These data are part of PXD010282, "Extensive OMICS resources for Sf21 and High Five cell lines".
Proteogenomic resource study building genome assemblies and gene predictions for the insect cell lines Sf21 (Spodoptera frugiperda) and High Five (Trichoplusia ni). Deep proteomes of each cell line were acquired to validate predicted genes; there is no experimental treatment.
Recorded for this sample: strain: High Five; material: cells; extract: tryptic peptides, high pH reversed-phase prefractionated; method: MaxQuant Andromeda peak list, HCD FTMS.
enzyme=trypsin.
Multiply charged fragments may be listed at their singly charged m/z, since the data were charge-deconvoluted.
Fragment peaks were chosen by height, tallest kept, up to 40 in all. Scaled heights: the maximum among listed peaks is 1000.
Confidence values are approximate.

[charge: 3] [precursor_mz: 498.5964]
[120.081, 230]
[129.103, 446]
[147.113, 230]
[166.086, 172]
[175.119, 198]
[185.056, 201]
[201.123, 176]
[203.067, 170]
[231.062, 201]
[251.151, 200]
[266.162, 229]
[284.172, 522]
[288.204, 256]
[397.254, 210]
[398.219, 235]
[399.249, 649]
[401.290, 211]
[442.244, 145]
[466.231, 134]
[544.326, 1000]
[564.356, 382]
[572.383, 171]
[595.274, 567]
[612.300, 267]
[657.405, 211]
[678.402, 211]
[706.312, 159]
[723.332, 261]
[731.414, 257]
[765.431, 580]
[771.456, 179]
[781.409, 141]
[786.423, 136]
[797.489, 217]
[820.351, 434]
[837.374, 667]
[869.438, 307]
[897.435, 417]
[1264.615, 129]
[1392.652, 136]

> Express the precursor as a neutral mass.
1492.767 Da. Working: subtract the proton mass 1.00728 from the m/z, then multiply by 3.

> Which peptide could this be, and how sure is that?
[Gln->pyro-Glu]-QEKPEQNIFLHK
P(correct): 99%
Also possible: none close

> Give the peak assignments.
147.113 y1, 284.172 y2, 397.254 y3, 544.326 y4, 657.405 y5, 771.456 y6, 466.231 b4, 595.274 b5, 723.332 b6, 837.374 b7, 129.103 y1-H2O, 266.162 y2-H2O, 706.312 b6-NH3, 820.351 b7-NH3, 251.151 internal-LH, 398.219 internal-FLH, 120.081 imm F

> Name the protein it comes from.
Nudix hydrolase 8-like (LOC113492133, A0A7E5VAE3, Trichoplusia ni), residues 50 to 61.

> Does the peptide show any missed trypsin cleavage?
No site was missed.